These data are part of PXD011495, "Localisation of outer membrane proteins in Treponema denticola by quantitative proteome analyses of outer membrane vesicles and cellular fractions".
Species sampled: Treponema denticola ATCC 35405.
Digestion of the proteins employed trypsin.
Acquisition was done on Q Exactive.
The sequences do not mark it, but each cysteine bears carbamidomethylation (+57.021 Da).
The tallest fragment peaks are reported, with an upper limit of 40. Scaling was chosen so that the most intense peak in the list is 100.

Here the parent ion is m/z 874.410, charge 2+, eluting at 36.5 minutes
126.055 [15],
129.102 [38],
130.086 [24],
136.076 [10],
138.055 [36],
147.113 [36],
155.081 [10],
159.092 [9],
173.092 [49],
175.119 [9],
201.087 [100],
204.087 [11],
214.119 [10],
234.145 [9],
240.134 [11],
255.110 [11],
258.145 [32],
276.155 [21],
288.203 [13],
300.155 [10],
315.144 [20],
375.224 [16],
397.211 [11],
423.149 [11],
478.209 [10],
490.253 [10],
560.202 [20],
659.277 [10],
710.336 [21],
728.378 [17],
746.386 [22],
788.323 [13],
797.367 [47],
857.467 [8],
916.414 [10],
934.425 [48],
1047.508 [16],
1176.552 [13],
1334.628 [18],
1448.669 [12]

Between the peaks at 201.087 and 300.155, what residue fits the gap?
The step is 99.068; valine (V) has residue mass 99.068 and matches it.

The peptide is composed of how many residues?
Length: 16 residues.

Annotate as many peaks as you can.
129.102 → y1-H2O
130.086 → y1-NH3
136.076 → imm. Y
147.113 → y1
173.092 → a2
201.087 → b2
214.119 → internal-VN
258.145 → y2-H2O
276.155 → y2
300.155 → b3
375.224 → y3
423.149 → internal-SGYD
490.253 → y4
710.336 → y6
797.367 → y7
916.414 → y8-H2O
934.425 → y8
1047.508 → y9
1176.552 → y10
1334.628 → y12
1448.669 → y13

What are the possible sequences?
AEVNGTEIHSGYDVEK
Confidence: 0.99

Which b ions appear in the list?
b2 and b3.